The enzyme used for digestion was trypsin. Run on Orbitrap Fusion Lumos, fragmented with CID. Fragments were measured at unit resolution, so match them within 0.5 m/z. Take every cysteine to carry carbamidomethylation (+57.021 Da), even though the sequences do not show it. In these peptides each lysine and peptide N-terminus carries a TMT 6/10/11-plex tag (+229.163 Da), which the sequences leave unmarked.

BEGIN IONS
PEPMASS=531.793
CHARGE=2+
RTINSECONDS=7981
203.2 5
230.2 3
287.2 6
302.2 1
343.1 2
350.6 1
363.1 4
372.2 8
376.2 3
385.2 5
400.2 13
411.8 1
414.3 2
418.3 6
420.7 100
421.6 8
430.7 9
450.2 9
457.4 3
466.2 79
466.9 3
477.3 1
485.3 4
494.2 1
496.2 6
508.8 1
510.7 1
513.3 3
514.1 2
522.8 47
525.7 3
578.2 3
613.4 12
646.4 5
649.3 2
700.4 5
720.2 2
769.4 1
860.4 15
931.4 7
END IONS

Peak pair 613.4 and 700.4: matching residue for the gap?
Taking the difference yields 87.0, in agreement with serine (S), residue mass 87.0.

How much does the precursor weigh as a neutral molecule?
The calculation (m/z − 1.00728) × 2 returns 1061.571 Da.

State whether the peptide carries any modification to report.
Negative.

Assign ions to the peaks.
- 203.2: y2
- 343.1: b1
- 363.1: y3
- 414.3: b2
- 450.2: y4
- 457.4: a3
- 485.3: b3
- 522.8: prec-H2O^2+
- 578.2: y5
- 613.4: b4
- 649.3: y6
- 700.4: b5
- 860.4: b6
- 931.4: b7

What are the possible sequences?
LAAQSCAL - 0.99

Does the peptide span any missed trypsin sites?
No site was missed.